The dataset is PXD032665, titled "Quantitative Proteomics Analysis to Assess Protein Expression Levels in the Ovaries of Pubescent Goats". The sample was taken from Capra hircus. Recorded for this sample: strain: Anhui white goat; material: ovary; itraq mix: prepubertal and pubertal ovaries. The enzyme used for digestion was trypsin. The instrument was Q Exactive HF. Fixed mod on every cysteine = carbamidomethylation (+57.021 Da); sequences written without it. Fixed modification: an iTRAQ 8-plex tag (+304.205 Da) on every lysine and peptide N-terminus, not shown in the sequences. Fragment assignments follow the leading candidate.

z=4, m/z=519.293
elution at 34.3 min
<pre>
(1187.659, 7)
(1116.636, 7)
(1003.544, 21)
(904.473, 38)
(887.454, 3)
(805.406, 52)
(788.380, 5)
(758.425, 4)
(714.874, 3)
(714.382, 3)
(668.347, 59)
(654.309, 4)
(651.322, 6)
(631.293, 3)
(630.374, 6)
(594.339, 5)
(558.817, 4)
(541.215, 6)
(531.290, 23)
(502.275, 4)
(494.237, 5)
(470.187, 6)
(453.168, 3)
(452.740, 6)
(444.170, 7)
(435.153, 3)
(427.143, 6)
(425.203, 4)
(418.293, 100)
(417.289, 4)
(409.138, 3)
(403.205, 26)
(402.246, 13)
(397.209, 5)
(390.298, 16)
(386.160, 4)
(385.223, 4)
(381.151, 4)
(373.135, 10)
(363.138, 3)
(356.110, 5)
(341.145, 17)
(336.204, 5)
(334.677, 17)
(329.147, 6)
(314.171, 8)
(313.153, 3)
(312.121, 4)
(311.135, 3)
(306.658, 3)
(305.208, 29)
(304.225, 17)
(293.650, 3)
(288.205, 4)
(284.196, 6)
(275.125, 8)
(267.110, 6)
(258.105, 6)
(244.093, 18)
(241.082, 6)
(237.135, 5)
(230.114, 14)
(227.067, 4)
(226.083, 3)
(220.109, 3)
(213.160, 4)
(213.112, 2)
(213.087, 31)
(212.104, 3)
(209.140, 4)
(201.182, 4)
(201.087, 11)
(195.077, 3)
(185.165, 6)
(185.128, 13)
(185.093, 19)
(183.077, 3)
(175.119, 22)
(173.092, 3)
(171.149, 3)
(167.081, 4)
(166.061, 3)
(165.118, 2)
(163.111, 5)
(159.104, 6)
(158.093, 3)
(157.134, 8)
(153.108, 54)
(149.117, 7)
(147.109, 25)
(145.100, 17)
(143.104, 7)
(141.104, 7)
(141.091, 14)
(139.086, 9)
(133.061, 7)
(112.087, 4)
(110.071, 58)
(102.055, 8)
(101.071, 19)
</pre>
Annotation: 101.071 imm(Q); 102.055 imm(E); 110.071 imm(H); 112.087 imm(R-NH3); 157.134 int(AL-CO); 158.093 y1-NH3; 173.092 int(EA-CO); 175.119 y1; 183.077 int(EA-H2O); 185.093 int(PD-CO); 185.128 int(AL); 185.165 int(LV-CO); 201.087 int(EA); 209.140 int(VH-CO); 213.087 int(PD); 213.160 int(LV); 237.135 int(VH); 244.093 int(DQ); 267.110 int(HE); 275.125 int(HH); 284.196 int(ALV); 288.205 y2; 311.135 int(QEA-H2O); 314.171 int(EAL); 329.147 int(QEA); 334.677 y5++; 336.204 int(VVH); 341.145 int(PDQ); 363.138 int(HEN-H2O); 373.135 int(DQE); 381.151 int(HEN); 385.223 y3-NH3; 390.298 a1; 402.246 y3; 403.205 y6++; 418.293 b1; 444.170 int(DQEA); 452.740 y7++; 470.187 int(PDQE); 494.237 int(HENI); 502.275 y8++; 531.290 y4; 558.817 y9++; 594.339 y10++; 630.374 b3; 651.322 y5-NH3; 654.309 int(PDQEAL); 668.347 y5; 788.380 y6-NH3; 805.406 y6; 887.454 y7-NH3; 904.473 y7; 1003.544 y8; 1116.636 y9; 1187.659 y10
Peptide call: IPDQEALVVHHENIR, highly likely
Theoretical neutral mass: 2073.1274 Da
Bonds covered: 12 of 14
Measured neutral mass: 2073.143 Da
Order not fixed by the main ion series: P2-D3, Q4-E5